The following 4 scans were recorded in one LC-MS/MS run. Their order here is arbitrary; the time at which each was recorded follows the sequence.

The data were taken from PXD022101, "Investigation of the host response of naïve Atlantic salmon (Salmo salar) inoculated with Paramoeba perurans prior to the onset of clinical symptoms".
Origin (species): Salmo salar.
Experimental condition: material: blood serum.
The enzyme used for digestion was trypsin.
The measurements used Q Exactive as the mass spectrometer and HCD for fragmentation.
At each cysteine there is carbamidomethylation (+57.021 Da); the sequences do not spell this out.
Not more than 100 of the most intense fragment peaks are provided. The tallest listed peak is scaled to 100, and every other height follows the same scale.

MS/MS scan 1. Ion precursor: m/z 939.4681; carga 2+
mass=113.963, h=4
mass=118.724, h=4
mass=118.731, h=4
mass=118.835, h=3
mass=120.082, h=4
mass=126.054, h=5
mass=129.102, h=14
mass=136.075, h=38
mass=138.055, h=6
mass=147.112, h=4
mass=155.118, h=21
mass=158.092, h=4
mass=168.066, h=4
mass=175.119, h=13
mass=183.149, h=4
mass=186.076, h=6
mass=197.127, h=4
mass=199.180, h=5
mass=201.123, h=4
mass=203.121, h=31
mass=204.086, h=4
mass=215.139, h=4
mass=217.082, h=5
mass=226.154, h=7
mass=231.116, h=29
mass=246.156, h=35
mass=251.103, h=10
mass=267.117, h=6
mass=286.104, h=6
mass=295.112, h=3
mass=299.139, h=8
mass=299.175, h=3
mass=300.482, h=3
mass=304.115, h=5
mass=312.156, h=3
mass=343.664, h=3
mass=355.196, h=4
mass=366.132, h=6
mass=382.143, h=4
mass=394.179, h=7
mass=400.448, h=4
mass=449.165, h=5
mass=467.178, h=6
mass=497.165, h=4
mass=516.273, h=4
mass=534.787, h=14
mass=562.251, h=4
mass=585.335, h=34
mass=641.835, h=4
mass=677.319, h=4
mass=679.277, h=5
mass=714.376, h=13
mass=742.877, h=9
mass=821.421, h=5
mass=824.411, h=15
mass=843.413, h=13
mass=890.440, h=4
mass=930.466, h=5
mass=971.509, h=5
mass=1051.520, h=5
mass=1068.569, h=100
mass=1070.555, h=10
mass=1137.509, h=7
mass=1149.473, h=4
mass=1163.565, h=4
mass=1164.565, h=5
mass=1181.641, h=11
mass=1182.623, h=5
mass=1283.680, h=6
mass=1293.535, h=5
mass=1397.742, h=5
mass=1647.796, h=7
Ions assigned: 136.075 = Y immonium, 158.092 = y1-NH3, 175.119 = y1, 197.127 = int TL-H2O, 203.121 = a2, 215.139 = int TL, 217.082 = int DT, 226.154 = int PK, 231.116 = b2, 246.156 = y2, 251.103 = int YS, 267.117 = int MY-CO, 286.104 = int SDT-H2O, 295.112 = int MY, 304.115 = int SDT, 355.196 = int PKE, 366.132 = int YSD, 382.143 = int MYS, 394.179 = b3, 467.178 = int YSDT, 497.165 = int MYSD, 534.787 = y9++, 585.335 = y5, 679.277 = b6-H2O, 714.376 = y6, 742.877 = y13++, 824.411 = y14++, 843.413 = y7, 930.466 = precursor-H2O++, 971.509 = y8, 1068.569 = y9, 1164.565 = b10, 1181.641 = y10, 1397.742 = y12, 1647.796 = y14
Candidate peptides:
1) VMYSDTLPKEEPIEAR (confident)
tR = 28.7 min

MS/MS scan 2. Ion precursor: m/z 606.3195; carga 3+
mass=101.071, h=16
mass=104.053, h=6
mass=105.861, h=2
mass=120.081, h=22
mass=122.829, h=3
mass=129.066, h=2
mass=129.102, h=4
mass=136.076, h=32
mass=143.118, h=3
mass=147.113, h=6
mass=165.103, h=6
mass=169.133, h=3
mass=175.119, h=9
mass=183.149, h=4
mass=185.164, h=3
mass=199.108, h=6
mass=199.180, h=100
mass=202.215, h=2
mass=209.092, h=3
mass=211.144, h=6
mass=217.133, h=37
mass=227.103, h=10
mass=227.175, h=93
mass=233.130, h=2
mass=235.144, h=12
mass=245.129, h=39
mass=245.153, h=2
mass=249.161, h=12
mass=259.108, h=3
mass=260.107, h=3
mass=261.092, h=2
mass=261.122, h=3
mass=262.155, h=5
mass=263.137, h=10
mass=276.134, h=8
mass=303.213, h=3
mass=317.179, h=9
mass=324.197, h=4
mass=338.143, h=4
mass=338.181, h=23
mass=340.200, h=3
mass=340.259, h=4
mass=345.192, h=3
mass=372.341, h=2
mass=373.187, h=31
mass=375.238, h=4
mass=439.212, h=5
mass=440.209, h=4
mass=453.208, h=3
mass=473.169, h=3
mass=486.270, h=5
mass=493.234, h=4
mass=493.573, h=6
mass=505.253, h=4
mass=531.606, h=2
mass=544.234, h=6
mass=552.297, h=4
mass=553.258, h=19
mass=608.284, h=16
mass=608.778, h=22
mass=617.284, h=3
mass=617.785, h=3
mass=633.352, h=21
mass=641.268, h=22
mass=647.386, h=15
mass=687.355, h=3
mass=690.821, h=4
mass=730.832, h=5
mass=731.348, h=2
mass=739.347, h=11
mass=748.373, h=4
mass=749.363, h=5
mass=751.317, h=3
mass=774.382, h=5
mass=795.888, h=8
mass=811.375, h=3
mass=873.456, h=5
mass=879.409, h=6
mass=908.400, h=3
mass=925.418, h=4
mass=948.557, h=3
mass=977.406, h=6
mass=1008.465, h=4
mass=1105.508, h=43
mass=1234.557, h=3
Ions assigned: 101.071 = Q immonium, 104.053 = M immonium, 120.081 = F immonium, 129.102 = y1-H2O, 147.113 = y1, 183.149 = int LP-CO, 199.108 = int PE-CO, 199.180 = a2, 209.092 = int PE-H2O, 211.144 = int LP, 217.133 = int PF-CO, 227.103 = int PE, 227.175 = b2, 245.129 = int PF, 276.134 = int FQ, 303.213 = y2, 317.179 = y5++, 340.259 = b3, 373.187 = int PFQ, 440.209 = y7++, 473.169 = int PEMD, 486.270 = int LPFQ, 493.234 = y12+++, 493.573 = y12+++ 13C, 553.258 = y9++, 608.284 = y10-H2O++, 608.778 = y10-NH3++, 617.284 = y10++, 617.785 = y10++ 13C, 633.352 = y5, 690.821 = y11++, 730.832 = y12-NH3++, 731.348 = y6-NH3, 739.347 = y12++, 748.373 = y6, 795.888 = y13++, 879.409 = y7, 1008.465 = y8, 1105.508 = y9
Candidate peptides:
1) LLLPFQPEMDGCIRK (confident)
Looks chimeric with: VYLMECVNGIGMDYR/3 at m/z 607.28, with 175.119 = y1, 263.137 = b2, 338.181 = y2, 453.208 = y3, 641.268 = y5, 811.375 = y7, 925.418 = y8
tR = 43.2 min

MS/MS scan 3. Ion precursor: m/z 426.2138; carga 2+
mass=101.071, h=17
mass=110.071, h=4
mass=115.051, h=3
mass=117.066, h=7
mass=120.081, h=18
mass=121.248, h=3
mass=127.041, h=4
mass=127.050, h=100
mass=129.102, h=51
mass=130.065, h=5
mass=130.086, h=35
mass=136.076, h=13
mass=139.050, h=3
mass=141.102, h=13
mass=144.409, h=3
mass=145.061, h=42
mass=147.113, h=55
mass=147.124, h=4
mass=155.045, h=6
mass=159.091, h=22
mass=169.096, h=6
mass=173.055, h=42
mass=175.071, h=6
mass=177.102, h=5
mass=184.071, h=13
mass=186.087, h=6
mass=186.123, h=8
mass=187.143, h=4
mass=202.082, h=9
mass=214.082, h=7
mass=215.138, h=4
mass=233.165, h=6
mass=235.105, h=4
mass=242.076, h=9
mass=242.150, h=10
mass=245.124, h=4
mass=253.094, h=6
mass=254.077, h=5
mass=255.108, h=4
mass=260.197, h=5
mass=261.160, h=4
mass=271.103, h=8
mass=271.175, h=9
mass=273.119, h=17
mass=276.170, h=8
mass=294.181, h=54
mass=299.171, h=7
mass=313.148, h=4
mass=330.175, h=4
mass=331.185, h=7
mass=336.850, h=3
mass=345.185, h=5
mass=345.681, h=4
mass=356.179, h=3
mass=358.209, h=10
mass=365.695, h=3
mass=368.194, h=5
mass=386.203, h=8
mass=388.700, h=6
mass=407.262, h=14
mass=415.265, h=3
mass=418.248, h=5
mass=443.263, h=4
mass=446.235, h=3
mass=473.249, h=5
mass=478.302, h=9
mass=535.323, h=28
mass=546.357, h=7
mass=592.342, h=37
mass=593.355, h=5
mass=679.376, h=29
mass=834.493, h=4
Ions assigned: 115.051 = int GG, 120.081 = F immonium, 129.102 = y1-H2O, 130.086 = y1-NH3, 145.061 = a2, 147.113 = y1, 155.045 = b2-H2O, 173.055 = b2, 184.071 = int SGG-H2O, 186.087 = int GGA, 202.082 = int SGG, 233.165 = int LF-CO, 242.076 = b3-H2O, 242.150 = int GAL, 261.160 = int LF, 273.119 = int SGGA, 276.170 = y2-H2O, 294.181 = y2, 299.171 = int GGAL, 331.185 = y7-H2O++, 388.700 = y8-H2O++, 407.262 = y3, 478.302 = y4, 535.323 = y5, 592.342 = y6, 679.376 = y7
Candidate peptides:
1) GDSGGALFK (probable)
tR = 18.8 min

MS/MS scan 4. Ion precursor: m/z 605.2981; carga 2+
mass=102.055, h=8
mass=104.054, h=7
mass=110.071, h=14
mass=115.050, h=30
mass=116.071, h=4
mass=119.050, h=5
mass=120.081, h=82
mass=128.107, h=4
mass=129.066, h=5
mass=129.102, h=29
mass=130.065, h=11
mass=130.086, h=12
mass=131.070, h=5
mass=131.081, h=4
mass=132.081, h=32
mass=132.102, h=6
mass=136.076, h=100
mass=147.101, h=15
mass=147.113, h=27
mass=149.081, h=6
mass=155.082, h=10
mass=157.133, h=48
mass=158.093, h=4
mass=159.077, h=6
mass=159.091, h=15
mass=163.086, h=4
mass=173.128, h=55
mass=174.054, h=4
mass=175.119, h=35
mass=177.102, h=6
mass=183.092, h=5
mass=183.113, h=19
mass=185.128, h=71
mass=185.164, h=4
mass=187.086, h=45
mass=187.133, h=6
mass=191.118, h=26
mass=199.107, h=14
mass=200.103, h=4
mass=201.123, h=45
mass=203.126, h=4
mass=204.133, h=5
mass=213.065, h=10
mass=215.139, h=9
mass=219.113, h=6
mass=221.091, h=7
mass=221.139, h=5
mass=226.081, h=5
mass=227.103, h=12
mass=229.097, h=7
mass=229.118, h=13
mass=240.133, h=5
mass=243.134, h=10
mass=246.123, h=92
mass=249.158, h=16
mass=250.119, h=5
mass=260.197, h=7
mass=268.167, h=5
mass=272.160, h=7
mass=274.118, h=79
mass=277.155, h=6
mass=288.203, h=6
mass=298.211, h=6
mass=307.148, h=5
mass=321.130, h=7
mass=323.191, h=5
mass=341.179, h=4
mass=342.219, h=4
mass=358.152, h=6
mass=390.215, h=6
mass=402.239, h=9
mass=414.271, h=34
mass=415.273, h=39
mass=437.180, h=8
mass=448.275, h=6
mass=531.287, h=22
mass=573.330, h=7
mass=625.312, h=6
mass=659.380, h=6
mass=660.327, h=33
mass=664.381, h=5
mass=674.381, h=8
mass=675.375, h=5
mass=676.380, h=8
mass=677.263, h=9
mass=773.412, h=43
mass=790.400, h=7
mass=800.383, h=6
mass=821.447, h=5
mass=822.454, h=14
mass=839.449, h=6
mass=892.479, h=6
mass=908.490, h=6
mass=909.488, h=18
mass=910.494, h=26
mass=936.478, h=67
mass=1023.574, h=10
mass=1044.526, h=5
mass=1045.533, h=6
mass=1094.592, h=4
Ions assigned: 102.055 = E immonium, 136.076 = Y immonium, 158.093 = y1-NH3, 159.091 = W immonium, 175.119 = y1, 246.123 = a2, 274.118 = b2, 288.203 = y2, 437.180 = b3, 531.287 = y4, 660.327 = y5, 773.412 = y6, 936.478 = y7
Candidate peptides:
1) SWYLEENIR (confident)
tR = 34.6 min